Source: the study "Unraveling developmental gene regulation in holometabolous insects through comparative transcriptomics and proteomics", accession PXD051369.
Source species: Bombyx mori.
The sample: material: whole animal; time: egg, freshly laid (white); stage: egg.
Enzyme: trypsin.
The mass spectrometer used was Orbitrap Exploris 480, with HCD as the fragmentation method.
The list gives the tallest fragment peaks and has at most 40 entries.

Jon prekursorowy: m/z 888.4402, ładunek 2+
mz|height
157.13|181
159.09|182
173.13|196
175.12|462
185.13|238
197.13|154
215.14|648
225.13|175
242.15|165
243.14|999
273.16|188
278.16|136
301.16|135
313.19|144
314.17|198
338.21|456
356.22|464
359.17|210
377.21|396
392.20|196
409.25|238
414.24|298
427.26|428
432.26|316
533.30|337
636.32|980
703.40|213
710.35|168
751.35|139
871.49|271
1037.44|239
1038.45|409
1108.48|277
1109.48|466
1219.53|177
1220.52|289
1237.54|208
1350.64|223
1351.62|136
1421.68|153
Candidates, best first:
* ELLALQAGNDDPFNMK (confidence 0.99)
PTMs: none | Chemical formula: C77H122N20O26S | Calculated mass: 1774.8560 Da | Precursor error: +5.6 ppm | Share of listed intensity explained: 55% | Observed mass: 1774.866 Da | Residues whose order the peaks leave open: E1-L2, L5-Q6, G8-D10, P12-F13, M15-K16
Labelled peaks: 278.16 y2; 392.20 y3; 636.32 y5; 751.35 y6; 1037.44 y9; 1108.48 y10; 243.14 b2; 356.22 b3; 427.26 b4; 1219.53 y11-NH3; 225.13 b2-H2O; 338.21 b3-H2O; 409.25 b4-H2O; 215.14 a2; 157.13 internal LA-CO; 185.13 internal LA; 242.15 internal LQ; 313.19 internal ALQ; 359.17 internal PFN